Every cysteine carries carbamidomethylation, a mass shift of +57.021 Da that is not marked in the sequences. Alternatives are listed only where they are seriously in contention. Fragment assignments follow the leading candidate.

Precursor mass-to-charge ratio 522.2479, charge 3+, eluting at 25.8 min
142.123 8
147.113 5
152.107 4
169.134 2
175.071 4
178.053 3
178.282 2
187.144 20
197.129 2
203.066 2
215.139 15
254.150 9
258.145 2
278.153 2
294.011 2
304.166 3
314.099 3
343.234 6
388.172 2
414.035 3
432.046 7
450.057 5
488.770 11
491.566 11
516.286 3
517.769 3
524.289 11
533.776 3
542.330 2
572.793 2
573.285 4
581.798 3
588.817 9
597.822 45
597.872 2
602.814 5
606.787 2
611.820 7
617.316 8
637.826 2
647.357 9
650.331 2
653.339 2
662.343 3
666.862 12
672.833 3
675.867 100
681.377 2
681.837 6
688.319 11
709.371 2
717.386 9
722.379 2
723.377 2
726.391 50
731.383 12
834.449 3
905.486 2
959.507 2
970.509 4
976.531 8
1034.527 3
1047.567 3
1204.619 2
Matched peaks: [(147.113, "y1+ +K"), (278.153, "y2+ +M"), (650.331, "y5+ +SRE"), (834.449, "y7+ +AL"), (905.486, "y8+ +A"), (1034.527, "y9+ +E"), (517.769, "y9++"), (581.798, "y10++ +Q"), (617.316, "y11++ +A"), (681.837, "y12++ +E"), (203.066, "b2+ +DS"), (572.793, "y10-H2O++"), (573.285, "y10-NH3++"), (672.833, "y12-H2O++"), (314.099, "b3-H2O+"), (175.071, "a2+")]
Proposed sequence: DSEAQEAALSREMK
ID confidence: high, 90%
Runners-up: n/a
Elemental formula: C62H105N19O26S
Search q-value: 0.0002
Protein's organism: Homo sapiens
Neutral mass: 1563.722 Da

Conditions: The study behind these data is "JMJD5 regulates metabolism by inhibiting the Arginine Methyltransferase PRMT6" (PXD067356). The study's record names Homo sapiens and Mus musculus. Sample conditions: genotype: JMJD5 wild type. The peptides come from proteins digested with trypsin. The fragmentation method was HCD, and the measurements were made on Orbitrap Fusion Lumos.